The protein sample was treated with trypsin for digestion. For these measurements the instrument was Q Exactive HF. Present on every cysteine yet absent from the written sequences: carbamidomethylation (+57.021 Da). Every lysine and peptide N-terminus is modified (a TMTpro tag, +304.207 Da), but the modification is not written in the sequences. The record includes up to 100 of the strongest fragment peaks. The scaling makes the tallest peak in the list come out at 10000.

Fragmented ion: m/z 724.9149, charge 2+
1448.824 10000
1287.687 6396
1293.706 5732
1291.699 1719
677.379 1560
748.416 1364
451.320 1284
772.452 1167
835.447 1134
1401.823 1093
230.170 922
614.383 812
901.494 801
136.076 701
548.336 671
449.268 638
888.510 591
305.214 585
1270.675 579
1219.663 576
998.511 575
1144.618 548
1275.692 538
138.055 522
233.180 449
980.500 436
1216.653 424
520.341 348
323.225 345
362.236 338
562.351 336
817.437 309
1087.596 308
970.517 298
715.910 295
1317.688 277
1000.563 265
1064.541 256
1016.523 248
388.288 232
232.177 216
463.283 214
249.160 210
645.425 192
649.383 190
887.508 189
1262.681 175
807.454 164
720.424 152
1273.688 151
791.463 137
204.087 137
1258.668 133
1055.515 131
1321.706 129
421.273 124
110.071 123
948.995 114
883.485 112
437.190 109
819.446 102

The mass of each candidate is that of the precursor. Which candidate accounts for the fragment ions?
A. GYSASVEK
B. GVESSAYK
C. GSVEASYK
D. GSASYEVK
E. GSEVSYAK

Option C, GSVEASYK. Count the b and y ions that match: 4 for A, 8 for B, 13 for C, 6 for D and 8 for E.

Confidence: almost certain
Peak identities:
| m/z | ion |
|---|---|
| 136.08 | Imm-Y |
| 305.21 | intact tag |
| 362.24 | b(1) |
| 421.27 | a(2) |
| 449.27 | b(2) |
| 451.32 | y(1) |
| 520.34 | a(3) |
| 548.34 | b(3) |
| 614.38 | y(2) |
| 649.38 | a(4) |
| 677.38 | b(4) |
| 715.91 | precursor-18^2 |
| 720.42 | a(5) |
| 748.42 | b(5) |
| 772.45 | y(4) |
| 807.45 | a(6) |
| 817.44 | b(6)-18 |
| 835.45 | b(6) |
| 883.49 | y(5)-18 |
| 901.49 | y(5) |
| 970.52 | a(7) |
| 980.50 | b(7)-18 |
| 998.51 | b(7) |
| 1000.56 | y(6) |
| 1087.60 | y(7) |
| 1448.82 | precursor |